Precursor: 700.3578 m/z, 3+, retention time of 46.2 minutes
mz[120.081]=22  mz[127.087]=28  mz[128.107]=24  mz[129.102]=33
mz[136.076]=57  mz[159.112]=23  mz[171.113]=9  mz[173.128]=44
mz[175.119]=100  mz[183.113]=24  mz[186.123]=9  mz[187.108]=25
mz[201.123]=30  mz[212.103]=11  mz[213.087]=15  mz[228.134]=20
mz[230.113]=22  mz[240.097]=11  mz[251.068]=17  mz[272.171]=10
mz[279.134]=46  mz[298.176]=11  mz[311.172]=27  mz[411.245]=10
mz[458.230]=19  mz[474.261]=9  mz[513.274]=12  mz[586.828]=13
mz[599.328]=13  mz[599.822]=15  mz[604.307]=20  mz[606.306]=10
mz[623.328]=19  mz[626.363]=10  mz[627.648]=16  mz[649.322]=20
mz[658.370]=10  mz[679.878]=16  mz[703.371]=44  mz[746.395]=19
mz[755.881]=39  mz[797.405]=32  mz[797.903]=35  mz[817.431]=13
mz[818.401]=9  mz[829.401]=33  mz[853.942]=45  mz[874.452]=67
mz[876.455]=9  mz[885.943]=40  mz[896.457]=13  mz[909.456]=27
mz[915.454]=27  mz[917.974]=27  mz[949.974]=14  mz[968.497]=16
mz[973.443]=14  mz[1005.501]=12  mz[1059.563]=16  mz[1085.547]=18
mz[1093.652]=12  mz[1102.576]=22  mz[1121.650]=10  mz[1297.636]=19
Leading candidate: VTQLM[Oxidation]GRPPSTPDVNVTDR, near certain, 99%
PTMs: oxidation on M5; Chemical formula: C87H147N27O31S; Calculated mass: 2098.0477 Da; Share of listed intensity explained: 45%; Bond coverage: 10 of 18; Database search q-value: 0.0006; Source protein: Nonmuscle myosin heavy chain B (PTSG_03054, F2U445); Order taken from the database: V1-T2, G6-R7, P8-T11, N15-D18
Assignments: 173.128 a2; 175.119 y1; 183.113 b2-H2O; 201.123 b2; 311.172 b3-H2O; 458.230 y8++; 604.307 y5; 649.322 y12++; 703.371 y6; 755.881 y14++; 797.405 y15-CH4SO++; 797.903 y15-CH4SO++ 13C; 818.401 y7; 829.401 y15++; 853.942 y16-CH4SO++; 885.943 y16++; 896.457 b17-H2O++; 915.454 y8; 917.974 y17-CH4SO++; 949.974 y17++; 1297.636 y12

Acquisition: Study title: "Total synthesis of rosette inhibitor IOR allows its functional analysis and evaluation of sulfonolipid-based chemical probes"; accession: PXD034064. For digestion, trypsin was used.